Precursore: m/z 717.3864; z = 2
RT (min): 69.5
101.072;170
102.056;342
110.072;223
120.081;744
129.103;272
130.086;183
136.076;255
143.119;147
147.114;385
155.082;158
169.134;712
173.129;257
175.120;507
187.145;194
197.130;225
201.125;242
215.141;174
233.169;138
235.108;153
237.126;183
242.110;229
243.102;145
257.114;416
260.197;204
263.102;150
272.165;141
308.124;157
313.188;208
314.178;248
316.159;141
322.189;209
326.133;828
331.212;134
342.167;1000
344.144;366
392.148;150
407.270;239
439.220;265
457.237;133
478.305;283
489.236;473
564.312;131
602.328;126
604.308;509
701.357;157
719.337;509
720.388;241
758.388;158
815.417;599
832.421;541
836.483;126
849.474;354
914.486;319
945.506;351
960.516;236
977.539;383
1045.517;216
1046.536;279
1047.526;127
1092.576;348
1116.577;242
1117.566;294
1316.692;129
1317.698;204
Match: [Formyl]-VESLQEEIAFLK (confidence 90%)
Monoisotopic mass: 1432.7450 Da; Precursor error: +9.3 ppm; Intensity explained: 32%; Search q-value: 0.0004; Protein's organism: Homo sapiens; Residues the ladder does not order: V1-E2, E6-I8
Marked peaks: Imm-Q at 101.072; Imm-E at 102.056; Imm-F at 120.081; y1-18 at 129.103; y1-17 at 130.086; y1 at 147.114; b2 at 257.114; y2 at 260.197; b3-18 at 326.133; b3 at 344.144; y3 at 407.270; b4-18 at 439.220; b4 at 457.237; y4 at 478.305; y7 at 849.474; y8-17 at 960.516; y8 at 977.539

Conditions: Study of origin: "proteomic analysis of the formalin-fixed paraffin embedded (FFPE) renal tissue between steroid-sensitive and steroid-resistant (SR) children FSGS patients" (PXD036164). The sample is from Homo sapiens. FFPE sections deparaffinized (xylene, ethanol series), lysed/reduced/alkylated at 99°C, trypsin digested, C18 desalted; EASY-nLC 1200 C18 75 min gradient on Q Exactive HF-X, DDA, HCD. Sample details: material: kidney biopsy, formalin-fixed paraffin-embedded; clinical group: focal segmental glomerulosclerosis (children). Digestion was done with trypsin. The spectra were recorded with HCD fragmentation.